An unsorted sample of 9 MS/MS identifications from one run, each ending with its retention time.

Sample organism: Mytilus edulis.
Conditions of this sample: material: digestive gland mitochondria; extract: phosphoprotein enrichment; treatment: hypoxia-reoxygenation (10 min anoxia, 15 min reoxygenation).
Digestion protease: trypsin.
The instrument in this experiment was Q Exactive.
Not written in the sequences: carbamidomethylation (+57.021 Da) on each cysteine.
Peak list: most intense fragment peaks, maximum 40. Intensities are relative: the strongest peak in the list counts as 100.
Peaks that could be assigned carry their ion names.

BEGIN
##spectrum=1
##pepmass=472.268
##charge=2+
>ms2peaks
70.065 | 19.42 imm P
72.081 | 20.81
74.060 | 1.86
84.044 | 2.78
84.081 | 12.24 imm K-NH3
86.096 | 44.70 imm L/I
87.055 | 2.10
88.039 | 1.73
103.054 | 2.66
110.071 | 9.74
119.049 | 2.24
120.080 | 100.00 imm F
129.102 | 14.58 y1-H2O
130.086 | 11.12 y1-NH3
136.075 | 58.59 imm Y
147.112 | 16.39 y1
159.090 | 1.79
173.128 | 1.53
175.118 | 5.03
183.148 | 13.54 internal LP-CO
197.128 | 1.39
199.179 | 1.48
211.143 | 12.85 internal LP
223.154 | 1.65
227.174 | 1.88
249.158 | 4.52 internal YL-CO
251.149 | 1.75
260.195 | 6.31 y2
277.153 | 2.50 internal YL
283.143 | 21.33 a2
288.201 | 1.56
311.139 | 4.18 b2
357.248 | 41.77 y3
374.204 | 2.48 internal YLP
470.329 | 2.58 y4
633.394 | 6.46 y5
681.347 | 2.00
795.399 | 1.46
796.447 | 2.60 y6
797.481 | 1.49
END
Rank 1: FYYLPIK 99%
Recorded at 88.3 min

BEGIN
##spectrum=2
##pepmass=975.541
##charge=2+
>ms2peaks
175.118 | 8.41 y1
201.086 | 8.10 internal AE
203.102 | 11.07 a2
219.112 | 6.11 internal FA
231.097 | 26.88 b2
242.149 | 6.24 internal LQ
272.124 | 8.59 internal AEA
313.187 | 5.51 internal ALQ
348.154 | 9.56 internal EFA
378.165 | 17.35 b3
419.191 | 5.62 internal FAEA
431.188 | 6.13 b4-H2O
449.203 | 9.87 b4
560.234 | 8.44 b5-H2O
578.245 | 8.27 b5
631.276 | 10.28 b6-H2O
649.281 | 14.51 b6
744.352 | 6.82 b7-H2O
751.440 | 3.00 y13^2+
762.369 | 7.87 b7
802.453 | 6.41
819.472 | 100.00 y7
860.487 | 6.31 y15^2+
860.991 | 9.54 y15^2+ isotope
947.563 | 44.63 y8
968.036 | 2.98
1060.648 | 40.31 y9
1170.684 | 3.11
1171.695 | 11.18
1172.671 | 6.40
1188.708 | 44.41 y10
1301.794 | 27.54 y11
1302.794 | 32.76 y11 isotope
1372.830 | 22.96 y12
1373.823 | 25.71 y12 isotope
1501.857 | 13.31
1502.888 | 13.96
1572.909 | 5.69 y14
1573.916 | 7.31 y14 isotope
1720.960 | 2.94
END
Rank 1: TEFAEALQLKPTSLFVR 99%
Recorded at 116.4 min

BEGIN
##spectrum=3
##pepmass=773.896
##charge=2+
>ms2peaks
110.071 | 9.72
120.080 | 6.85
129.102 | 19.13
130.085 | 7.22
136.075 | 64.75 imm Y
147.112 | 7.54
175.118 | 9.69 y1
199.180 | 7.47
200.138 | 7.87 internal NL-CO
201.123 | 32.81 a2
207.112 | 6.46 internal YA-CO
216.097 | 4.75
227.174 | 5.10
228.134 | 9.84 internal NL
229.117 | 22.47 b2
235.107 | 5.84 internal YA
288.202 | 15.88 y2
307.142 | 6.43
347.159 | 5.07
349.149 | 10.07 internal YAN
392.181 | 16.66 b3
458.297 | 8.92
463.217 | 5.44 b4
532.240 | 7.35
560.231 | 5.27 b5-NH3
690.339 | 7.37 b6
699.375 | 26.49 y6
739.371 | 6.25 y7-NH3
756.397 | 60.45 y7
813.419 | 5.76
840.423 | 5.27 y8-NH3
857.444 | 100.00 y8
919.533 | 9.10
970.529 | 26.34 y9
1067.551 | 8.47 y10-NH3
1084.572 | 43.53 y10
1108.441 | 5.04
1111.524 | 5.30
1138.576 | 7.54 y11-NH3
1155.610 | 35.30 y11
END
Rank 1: DLYANLTGPNAELR 99%
Recorded at 97.7 min

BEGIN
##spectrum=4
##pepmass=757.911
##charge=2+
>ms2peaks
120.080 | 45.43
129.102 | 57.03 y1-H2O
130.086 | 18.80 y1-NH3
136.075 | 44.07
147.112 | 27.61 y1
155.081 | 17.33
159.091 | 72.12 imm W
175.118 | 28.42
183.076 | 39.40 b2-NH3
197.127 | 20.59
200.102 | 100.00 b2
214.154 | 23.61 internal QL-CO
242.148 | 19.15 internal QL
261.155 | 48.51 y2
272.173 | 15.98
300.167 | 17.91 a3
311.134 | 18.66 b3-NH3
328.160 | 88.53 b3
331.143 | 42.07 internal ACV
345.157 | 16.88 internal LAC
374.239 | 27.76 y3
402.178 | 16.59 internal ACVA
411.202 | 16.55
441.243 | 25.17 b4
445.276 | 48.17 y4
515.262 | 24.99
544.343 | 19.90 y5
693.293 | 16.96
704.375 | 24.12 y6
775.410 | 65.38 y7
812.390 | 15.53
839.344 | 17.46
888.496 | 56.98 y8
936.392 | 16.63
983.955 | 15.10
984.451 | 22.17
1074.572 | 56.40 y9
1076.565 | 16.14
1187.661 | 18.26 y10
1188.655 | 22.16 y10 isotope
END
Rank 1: AQQLWLACVALNK 99%
Recorded at 104.8 min

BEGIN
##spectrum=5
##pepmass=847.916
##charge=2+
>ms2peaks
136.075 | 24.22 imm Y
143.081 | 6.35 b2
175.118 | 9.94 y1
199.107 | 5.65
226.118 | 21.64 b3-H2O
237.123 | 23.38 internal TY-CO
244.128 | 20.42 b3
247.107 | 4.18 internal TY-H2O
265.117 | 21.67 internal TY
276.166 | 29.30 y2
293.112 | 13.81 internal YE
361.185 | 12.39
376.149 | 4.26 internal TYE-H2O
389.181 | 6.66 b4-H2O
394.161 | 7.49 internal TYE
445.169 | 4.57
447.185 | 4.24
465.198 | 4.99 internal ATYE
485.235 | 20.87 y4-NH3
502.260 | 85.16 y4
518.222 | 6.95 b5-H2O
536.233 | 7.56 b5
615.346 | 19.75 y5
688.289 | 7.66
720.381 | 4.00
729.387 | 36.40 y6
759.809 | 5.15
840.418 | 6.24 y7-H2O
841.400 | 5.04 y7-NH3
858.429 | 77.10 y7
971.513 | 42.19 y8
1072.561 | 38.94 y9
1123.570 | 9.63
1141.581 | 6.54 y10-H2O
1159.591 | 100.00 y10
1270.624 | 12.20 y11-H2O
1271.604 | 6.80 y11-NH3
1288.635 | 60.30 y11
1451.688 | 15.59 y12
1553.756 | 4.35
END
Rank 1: AATYESTIENLPETR 99%
Recorded at 79.7 min

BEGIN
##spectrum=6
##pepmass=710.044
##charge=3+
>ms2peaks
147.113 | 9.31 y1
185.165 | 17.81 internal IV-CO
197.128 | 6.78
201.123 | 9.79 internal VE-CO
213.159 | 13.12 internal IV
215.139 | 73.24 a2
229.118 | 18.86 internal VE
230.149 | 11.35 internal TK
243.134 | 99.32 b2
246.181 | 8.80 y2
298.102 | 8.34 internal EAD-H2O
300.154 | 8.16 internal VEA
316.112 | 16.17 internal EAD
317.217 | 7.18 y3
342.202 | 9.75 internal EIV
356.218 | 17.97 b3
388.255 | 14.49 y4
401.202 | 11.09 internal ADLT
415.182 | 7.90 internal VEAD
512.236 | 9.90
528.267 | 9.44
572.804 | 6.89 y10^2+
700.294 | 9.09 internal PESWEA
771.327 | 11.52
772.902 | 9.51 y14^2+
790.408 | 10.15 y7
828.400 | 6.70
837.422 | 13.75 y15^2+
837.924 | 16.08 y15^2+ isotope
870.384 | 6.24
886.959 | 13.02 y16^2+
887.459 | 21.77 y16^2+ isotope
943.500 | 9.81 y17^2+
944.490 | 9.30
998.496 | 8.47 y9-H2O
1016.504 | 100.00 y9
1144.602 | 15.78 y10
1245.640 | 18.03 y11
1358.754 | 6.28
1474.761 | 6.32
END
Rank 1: LEIVEADLTKPESWEAAVK 99%
Recorded at 114.9 min

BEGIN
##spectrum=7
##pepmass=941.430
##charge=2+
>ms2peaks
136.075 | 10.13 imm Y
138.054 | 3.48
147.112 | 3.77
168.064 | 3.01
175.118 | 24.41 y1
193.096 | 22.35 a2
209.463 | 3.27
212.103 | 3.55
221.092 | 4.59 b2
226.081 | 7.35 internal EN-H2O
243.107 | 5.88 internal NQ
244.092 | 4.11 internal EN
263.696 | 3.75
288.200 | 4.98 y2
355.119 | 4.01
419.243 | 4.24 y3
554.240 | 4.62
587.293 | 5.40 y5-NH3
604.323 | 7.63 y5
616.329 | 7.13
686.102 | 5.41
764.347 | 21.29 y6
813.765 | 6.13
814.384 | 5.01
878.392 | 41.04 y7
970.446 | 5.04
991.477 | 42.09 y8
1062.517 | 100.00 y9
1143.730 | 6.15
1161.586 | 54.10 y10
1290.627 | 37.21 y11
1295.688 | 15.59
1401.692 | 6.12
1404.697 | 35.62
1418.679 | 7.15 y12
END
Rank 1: GYENQEVALNCGQMLR 99%
Recorded at 78.6 min

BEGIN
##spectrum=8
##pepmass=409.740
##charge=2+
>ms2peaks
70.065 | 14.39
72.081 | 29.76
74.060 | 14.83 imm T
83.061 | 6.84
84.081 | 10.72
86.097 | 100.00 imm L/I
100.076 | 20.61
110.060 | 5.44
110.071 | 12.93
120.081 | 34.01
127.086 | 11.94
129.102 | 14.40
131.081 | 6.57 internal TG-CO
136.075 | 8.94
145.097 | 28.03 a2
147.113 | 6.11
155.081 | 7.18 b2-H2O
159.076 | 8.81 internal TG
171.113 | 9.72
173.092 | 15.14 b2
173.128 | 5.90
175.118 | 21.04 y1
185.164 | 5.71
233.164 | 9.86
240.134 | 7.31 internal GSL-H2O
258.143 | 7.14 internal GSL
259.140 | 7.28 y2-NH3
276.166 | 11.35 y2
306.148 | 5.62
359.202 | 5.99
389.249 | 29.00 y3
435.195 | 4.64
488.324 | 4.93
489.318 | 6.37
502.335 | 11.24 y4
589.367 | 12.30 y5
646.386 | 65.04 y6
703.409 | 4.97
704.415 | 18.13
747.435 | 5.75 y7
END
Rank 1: ATGSLLTR 99%
Recorded at 32.9 min

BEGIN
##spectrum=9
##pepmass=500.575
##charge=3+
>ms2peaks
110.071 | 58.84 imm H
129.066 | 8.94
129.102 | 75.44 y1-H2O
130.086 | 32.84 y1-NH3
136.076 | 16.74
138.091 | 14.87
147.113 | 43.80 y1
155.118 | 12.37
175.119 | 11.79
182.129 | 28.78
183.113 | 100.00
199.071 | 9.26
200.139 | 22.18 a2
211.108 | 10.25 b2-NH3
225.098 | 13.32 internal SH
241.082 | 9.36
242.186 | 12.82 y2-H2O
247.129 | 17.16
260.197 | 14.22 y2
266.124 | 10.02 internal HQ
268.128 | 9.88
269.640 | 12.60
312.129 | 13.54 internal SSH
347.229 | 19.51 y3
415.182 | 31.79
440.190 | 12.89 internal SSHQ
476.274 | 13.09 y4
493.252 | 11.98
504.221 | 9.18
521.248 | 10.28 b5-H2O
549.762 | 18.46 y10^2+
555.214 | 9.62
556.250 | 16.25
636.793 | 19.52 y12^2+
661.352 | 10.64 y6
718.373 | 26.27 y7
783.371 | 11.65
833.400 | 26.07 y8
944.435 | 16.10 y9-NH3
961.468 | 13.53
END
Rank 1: QVSSHQDGGQESLK 99%
Recorded at 13.1 min